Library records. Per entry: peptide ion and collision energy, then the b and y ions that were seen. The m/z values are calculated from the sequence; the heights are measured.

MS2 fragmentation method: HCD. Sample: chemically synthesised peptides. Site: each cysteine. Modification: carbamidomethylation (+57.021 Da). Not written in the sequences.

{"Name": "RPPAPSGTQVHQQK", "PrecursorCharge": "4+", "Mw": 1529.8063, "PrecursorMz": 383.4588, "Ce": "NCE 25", "mz_array": [127.584, 147.113, 176.111, 211.629, 254.161, 260.156, 270.648, 275.171, 303.672, 320.182, 351.214, 370.528, 384.212, 403.230, 422.251, 434.735, 463.246, 506.762, 540.289, 555.289, 590.807, 639.357, 767.416, 868.464, 925.485, 1012.517], "intensity_array": [1, 5, 26, 2, 86, 1, 2, 3, 1, 1, 3, 91, 3, 8, 100, 6, 19, 56, 22, 68, 2, 9, 4, 2, 5, 6], "ann": ["b2++", "y1+", "b3++", "b4++", "b2+", "b5++", "y4++", "y2+", "b6++", "y5++", "b3+", "y10+++", "y6++", "y3+", "b4+", "y7++", "y8++", "y9++", "y4+", "y10++", "y11++", "y5+", "y6+", "y7+", "y8+", "y9+"]}

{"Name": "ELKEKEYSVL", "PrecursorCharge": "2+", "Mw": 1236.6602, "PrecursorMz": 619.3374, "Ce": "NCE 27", "mz_array": [132.102, 231.170, 243.134, 318.202, 498.274, 500.271, 504.256, 553.790, 554.816, 738.403, 757.409, 867.446, 920.472, 995.541, 1007.504, 1106.573], "intensity_array": [45, 73, 30, 15, 95, 18, 15, 100, 70, 33, 23, 64, 39, 69, 54, 49], "ann": ["y1+", "y2+", "b2+", "y3+", "y8++", "b4+", "b8++", "b9++", "y9++", "y6+", "b6+", "y7+", "b7+", "y8+", "b8+", "b9+"]}

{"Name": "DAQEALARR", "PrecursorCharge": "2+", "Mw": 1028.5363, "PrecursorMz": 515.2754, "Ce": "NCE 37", "mz_array": [175.119, 187.071, 293.693, 315.130, 331.220, 358.214, 402.257, 422.243, 444.173, 457.762, 515.341, 586.378, 628.294, 715.421, 843.480, 855.432], "intensity_array": [57, 11, 16, 12, 2, 3, 6, 15, 4, 100, 7, 12, 1, 10, 2, 6], "ann": ["y1+", "b2+", "y5++", "b3+", "y2+", "y6++", "y3+", "y7++", "b4+", "y8++", "y4+", "y5+", "b6+", "y6+", "y7+", "b8+"]}

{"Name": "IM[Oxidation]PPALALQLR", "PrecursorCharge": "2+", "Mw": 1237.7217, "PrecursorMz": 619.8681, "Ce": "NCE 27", "mz_array": [175.119, 261.127, 288.203, 358.180, 416.262, 441.282, 455.232, 489.808, 526.269, 529.346, 563.326, 600.383, 639.353, 710.391, 713.467, 784.504, 823.475, 881.557, 978.609], "intensity_array": [1, 13, 1, 1, 1, 4, 1, 100, 1, 1, 2, 1, 1, 1, 1, 1, 1, 4, 37], "ann": ["y1+", "b2+", "y2+", "b3+", "y3+", "y8++", "b4+", "y9++", "b5+", "y4+", "y10++", "y5+", "b6+", "b7+", "y6+", "y7+", "b8+", "y8+", "y9+"]}

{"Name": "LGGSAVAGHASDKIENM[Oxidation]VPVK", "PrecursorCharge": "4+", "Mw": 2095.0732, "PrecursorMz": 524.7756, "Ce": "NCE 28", "mz_array": [147.113, 171.113, 228.134, 246.181, 315.166, 343.234, 495.257, 503.255, 537.943, 570.966, 576.294, 594.645, 623.656, 638.334, 642.663, 661.670, 673.853, 703.381, 742.382, 770.893, 806.412, 832.423, 855.946, 891.464], "intensity_array": [11, 17, 4, 5, 4, 4, 5, 3, 3, 9, 8, 12, 9, 9, 32, 100, 10, 8, 4, 13, 23, 6, 8, 4], "ann": ["y1+", "b2+", "b3+", "y2+", "b4+", "y3+", "y13+++", "b16+++", "y15+++", "y16+++", "b13++", "y17+++", "y18+++", "y11++", "y19+++", "y20+++", "y12++", "y6+", "y13++", "y14++", "y15++", "y7+", "y16++", "y17++"]}

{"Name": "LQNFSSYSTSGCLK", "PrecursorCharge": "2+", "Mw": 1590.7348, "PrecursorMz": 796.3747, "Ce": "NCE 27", "mz_array": [147.113, 242.150, 356.193, 420.228, 477.249, 503.261, 564.281, 590.293, 665.329, 752.361, 915.424, 1002.456, 1089.488, 1236.557, 1332.552, 1350.599], "intensity_array": [6, 65, 29, 4, 8, 10, 14, 6, 16, 30, 26, 36, 88, 30, 4, 100], "ann": ["y1+", "b2+", "b3+", "y3+", "y4+", "b4+", "y5+", "b5+", "y6+", "y7+", "y8+", "y9+", "y10+", "y11+", "b12+", "y12+"]}